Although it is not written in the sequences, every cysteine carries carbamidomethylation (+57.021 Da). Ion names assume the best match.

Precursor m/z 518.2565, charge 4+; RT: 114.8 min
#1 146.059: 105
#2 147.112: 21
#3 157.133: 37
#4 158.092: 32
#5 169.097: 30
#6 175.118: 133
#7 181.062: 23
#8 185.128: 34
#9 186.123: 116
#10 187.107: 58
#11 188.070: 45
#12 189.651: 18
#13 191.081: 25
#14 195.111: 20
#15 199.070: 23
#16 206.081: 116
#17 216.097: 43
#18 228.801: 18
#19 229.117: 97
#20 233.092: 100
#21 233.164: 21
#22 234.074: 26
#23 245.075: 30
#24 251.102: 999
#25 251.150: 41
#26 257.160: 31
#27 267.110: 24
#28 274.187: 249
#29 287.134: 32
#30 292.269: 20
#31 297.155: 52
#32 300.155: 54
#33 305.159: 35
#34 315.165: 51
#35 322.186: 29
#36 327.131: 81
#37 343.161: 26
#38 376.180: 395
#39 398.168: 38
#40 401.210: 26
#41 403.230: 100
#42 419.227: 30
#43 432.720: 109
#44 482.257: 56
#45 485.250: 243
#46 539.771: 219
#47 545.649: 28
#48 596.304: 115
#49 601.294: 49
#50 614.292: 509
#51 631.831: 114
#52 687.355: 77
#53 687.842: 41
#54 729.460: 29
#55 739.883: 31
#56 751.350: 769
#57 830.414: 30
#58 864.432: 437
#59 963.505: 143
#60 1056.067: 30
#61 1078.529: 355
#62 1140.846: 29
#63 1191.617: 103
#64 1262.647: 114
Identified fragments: 175.118 is y1, 322.186 is y2, 485.250 is y3, 614.292 is y4, 751.350 is y5, 376.180 is y5++, 864.432 is y6, 432.720 is y6++, 963.505 is y7, 482.257 is y7++, 1078.529 is y8, 539.771 is y8++, 1191.617 is y9, 596.304 is y9++, 1262.647 is y10, 631.831 is y10++, 158.092 is y1-NH3, 305.159 is y2-NH3, 687.355 is y11-NH3++, 251.102 is a2, 157.133 is int. AL-CO, 185.128 is int. AL, 186.123 is int. GK, 216.097 is int. SQ, 229.117 is int. LD, 251.150 is int. LH, 267.110 is int. HE, 287.134 is int. SQA, 297.155 is int. GKE-H2O, 300.155 is int. ALD, 315.165 is int. GKE
Candidates:
  DYGKESQALDVLHEYFR | strong
Mass error: +5.5 ppm
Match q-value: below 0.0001
From protein: 40S ribosomal protein S12 (MEDL_8657, A0A8S3QDN3)
Residues: 180-196
Protein's organism: Mytilus edulis
Observed mass: 2068.997 Da
Order not fixed by the main ion series: D1-Q7

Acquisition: The sample was prepared from Mytilus edulis. Digestive gland mitochondria; Pro-Q Diamond phosphoprotein enrichment; short SDS-PAGE, in-gel reduction, alkylation, trypsin digestion, StageTip cleanup; nano-LC reversed phase ESI-MS/MS on Q Exactive Plus, label-free. For digestion, trypsin was used.